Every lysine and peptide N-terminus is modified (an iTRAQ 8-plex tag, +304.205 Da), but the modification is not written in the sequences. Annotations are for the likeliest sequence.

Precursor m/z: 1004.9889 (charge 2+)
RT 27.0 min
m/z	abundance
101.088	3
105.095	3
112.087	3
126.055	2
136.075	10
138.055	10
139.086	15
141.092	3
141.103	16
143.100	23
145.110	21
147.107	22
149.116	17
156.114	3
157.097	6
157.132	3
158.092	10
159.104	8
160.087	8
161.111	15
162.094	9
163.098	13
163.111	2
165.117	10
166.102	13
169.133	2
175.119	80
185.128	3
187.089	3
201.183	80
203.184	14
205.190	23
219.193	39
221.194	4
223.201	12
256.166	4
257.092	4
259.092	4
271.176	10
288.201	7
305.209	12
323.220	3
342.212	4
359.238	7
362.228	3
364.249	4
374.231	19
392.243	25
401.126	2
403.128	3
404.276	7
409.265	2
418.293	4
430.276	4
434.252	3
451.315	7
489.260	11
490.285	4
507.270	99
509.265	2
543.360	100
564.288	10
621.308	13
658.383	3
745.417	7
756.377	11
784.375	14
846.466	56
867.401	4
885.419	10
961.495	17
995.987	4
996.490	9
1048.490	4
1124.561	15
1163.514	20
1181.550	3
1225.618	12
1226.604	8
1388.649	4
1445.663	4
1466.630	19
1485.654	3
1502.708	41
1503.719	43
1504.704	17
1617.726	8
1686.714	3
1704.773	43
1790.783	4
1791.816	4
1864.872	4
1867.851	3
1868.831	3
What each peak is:
- 175.119: y1 +R
- 288.201: y2 +L
- 359.238: y3 +A
- 430.276: y4 +A
- 543.360: y5 +L
- 658.383: y6 +D
- 745.417: y7 +S
- 846.466: y8 +T
- 961.495: y9 +D
- 1124.561: y10 +Y
- 1225.618: y11 +T
- 1388.649: y12 +Y
- 1445.663: y13 +G
- 1502.708: y14 +G
- 1617.726: y15 +D
- 392.243: b1 +S
- 507.270: b2 +D
- 564.288: b3 +G
- 621.308: b4 +G
- 784.375: b5 +Y
- 885.419: b6 +T
- 1048.490: b7 +Y
- 1163.514: b8 +D
- 1466.630: b11 +TSD
- 158.092: y1-NH3
- 271.176: y2-NH3
- 342.212: y3-NH3
- 489.260: b2-H2O
- 867.401: b6-H2O
- 364.249: a1
- 756.377: a5
- 995.987: p-H2O++
- 996.490: p-NH3++
- 157.132: internal-LA-CO
- 185.128: internal-LA
- 256.166: internal-LAA
- 112.087: R-NH3 immonium
- 136.075: Y immonium
- 305.209: intact tag
- 1503.719: y14 iso1
Peptide matches:
- SDGGYTYDTSDLAALR	99%
Chemical formula: C79[13C]7H133N22[15N]O32
Monoisotopic mass: 2007.9692 Da
Mass error: -3.0 ppm
Intensity explained: 56%
Bonds covered: 15 of 15
Protein's organism: Acanthochromis polyacanthus
Order taken from the database: none

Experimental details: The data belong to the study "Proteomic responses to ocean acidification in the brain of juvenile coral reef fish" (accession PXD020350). Species of origin: Acanthochromis polyacanthus. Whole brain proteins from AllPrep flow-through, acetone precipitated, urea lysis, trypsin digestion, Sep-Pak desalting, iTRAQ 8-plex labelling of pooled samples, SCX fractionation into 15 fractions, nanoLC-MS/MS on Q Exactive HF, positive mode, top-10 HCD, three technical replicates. Recorded for this sample: material: whole brain; time: juvenile, 5 weeks old; extract: protein, tryptic peptides, SCX fractionated; mixed channels: control and elevated CO2 (short-term, long-term, inter-generational) for sensitive and tolerant parental phenotypes. Digested with trypsin. Note that the instrument was Q Exactive HF.